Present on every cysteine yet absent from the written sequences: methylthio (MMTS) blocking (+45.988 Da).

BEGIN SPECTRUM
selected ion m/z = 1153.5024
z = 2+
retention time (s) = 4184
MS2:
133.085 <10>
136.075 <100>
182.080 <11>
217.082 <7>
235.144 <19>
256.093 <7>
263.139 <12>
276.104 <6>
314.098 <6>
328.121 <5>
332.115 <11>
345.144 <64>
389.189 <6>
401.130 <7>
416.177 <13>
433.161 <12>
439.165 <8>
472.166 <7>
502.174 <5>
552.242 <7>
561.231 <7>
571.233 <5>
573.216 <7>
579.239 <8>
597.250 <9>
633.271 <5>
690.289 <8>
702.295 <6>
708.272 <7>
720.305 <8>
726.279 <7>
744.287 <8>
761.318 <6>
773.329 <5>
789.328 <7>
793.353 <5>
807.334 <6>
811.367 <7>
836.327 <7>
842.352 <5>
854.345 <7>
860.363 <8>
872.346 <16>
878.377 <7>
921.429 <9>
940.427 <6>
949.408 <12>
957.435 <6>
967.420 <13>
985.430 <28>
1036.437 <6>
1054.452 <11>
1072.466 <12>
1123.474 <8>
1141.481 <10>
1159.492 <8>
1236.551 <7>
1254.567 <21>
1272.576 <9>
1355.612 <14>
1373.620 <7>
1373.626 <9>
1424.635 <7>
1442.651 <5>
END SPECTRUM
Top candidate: SSSTAYM[+15.9949]QLSSLTSEDSAVYY, probability 99%
PTMs: oxidation on M7
Formula: C98H148N22O40S
Calculated mass: 2304.9944 Da
Error: -1.8 ppm
Bond coverage: 10 of 20
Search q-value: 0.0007
Peptide ends: one end was not made by the enzyme
Order not fixed by the main ion series: S1-Y6, S14-V19
Identified fragments: {"immonium Y": 136.075, "y1": 182.080, "SE internal": 217.082, "VY-CO internal": 235.144, "VY internal": 263.139, "y2": 345.144, "b5-H2O": 416.177, "YM[+15.9949]Q internal": 439.165, "b6-H2O": 579.239, "b6": 597.250, "b7-H2O": 726.279, "b7": 744.287, "b8": 872.346, "b9-CH4SO": 921.429, "a9": 957.435, "b9-H2O": 967.420, "b9": 985.430, "b10-H2O": 1054.452, "b10": 1072.466, "b11-H2O": 1141.481, "b11": 1159.492, "b12-H2O": 1254.567, "b12": 1272.576, "b13-H2O": 1355.612, "b13": 1373.626, "b14-H2O": 1442.651}

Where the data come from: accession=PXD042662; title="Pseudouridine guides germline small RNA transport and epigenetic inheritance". Organism: Arabidopsis thaliana. The sample: extract: anti-GFP immunoprecipitation. Enzymatic digestion was performed using trypsin. Which instrument? Orbitrap Exploris 480.